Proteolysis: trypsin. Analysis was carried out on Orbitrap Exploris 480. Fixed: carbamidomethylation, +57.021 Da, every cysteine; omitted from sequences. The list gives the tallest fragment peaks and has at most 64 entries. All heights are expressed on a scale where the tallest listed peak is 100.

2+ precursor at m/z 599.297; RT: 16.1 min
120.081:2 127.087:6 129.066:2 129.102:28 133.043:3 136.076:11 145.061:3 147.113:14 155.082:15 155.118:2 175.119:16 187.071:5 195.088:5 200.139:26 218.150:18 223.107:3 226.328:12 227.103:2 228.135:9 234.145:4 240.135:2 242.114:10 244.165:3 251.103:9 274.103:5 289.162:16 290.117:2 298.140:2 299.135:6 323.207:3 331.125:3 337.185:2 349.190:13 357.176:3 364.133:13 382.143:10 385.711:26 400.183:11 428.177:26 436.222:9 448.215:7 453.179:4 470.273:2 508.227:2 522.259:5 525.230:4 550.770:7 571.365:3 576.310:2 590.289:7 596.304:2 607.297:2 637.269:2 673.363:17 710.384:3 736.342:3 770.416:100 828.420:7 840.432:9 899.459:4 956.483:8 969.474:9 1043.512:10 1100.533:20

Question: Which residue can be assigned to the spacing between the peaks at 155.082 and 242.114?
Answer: Between the peaks lies a gap of 87.032, matching serine (S), for which the residue mass is 87.032.

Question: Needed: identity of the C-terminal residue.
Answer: Residue: arginine (R).

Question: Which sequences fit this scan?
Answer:
* PGSGEPPKSGER: 99%

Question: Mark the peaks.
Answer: y1 at 175.119 | y4 at 448.215 | y5 at 576.310 | y6 at 673.363 | y6++ at 337.185 | y7 at 770.416 | y7++ at 385.711 | y8 at 899.459 | y9 at 956.483 | y10 at 1043.512 | y10++ at 522.259 | y11 at 1100.533 | y11++ at 550.770 | b2 at 155.082 | b3 at 242.114 | b4 at 299.135 | b5 at 428.177 | b6 at 525.230 | a2 at 127.087 | a5 at 400.183 | precursor-H2O++ at 590.289 | internal-GS at 145.061 | internal-GE at 187.071 | internal-EP at 227.103 | internal-SGE at 274.103 | internal-PPK at 323.207 | internal-GSGE at 331.125 | internal-PPKSGE at 596.304

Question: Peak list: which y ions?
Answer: y1, y4, y5, y6, y7, y8, y9, y10 and y11.

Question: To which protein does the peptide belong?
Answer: Microtubule-associated protein tau (Mapt, P19332), residues 494 to 505; the same sequence is also encoded elsewhere (other genes: 1).

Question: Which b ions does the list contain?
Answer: b2, b3, b4, b5 and b6.

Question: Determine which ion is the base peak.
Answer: The peak at m/z 770.416 comes from y7, that is, the last 7 residues (PPKSGER), charge 1+.